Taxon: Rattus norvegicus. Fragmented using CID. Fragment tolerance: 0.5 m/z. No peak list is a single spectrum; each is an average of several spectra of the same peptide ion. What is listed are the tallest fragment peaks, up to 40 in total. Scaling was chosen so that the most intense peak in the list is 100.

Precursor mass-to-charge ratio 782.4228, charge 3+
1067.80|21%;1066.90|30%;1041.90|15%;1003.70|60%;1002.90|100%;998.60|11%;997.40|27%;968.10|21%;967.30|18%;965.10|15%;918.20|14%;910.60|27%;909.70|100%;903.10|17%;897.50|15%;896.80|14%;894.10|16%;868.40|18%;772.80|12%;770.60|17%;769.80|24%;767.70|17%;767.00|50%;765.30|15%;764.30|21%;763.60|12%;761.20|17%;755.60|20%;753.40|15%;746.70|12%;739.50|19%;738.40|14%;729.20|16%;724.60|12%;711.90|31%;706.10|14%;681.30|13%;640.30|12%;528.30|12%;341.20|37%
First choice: VLWEPHKPFTIEDIEVAPPK - 0.90
Modifications: none
Formula: C112H169N25O30
Matched intensity: 47%
From protein: Alcohol dehydrogenase 1 (Adh1, P06757)
Protein's organism: Rattus norvegicus
Stretches of unproven order: V1-L2, W3-E4, P5-I11, P18-K20
Fragment assignments:
1067.80|21% = ?;1066.90|30% = y18^2;1041.90|15% = ?;1003.70|60% = ?;1002.90|100% = b17^2;998.60|11% = y9+i;997.40|27% = y9;968.10|21% = ?;967.30|18% = b16^2;965.10|15% = ?;918.20|14% = b15^2;910.60|27% = ?;909.70|100% = y16^2;903.10|17% = ?;897.50|15% = ?;896.80|14% = ?;894.10|16% = ?;868.40|18% = y8;772.80|12% = ?;770.60|17% = ?;769.80|24% = ?;767.70|17% = ?;767.00|50% = ?;765.30|15% = ?;764.30|21% = ?;763.60|12% = ?;761.20|17% = ?;755.60|20% = ?;753.40|15% = y7;746.70|12% = ?;739.50|19% = b12^2;738.40|14% = ?;729.20|16% = ?;724.60|12% = ?;711.90|31% = y18^3;706.10|14% = ?;681.30|13% = ?;640.30|12% = y6;528.30|12% = b4;341.20|37% = y3